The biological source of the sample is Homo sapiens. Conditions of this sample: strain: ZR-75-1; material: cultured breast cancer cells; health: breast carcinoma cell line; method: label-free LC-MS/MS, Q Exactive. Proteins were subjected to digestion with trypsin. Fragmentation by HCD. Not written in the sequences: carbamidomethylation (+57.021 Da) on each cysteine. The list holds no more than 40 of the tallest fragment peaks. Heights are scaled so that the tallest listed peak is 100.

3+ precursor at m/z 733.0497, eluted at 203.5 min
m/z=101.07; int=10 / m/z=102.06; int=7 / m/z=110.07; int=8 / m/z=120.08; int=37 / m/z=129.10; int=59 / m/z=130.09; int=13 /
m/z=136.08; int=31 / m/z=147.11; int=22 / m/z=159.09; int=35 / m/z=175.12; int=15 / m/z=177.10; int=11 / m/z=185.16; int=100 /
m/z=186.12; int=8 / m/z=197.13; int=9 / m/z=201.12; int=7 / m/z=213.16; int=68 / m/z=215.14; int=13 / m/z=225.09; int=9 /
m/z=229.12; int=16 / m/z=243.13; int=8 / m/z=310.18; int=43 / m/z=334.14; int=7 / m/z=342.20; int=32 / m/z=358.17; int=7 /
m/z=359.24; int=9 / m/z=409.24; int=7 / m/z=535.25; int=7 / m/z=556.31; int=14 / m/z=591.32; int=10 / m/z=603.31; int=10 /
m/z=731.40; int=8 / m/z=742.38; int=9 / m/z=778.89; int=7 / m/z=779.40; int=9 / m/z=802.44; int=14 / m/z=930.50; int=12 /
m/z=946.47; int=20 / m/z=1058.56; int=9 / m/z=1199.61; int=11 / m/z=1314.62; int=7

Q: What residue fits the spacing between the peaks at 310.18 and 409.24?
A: Gap of 99.06 observed, consistent with residue mass 99.07 for valine (V).

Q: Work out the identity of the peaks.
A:
147.11 y1
310.18 y2
409.24 y3
556.31 y4
742.38 y6
946.47 y8
1199.61 y11
778.89 y15^2+
213.16 b2
342.20 b3
129.10 y1-H2O
130.09 y1-NH3
185.16 a2
186.12 int(GK)
197.13 int(PV)
201.12 int(VE-CO)
215.14 int(EL-CO)
229.12 int(VE)
243.13 int(EL)
334.14 int(FAD)
358.17 int(GGKD)
102.06 immonium E
120.08 immonium F
136.08 immonium Y
159.09 immonium W
779.40 y15^2+ isotope

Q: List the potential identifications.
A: LVELWGGKDGPVGFADFVYK
Confidence in the match: confident, 99%

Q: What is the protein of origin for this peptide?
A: Exportin-T (XPOT, O43592), residues 852 to 871.

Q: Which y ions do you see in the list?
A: y1, y2, y3, y4, y6, y8, y11 and y15.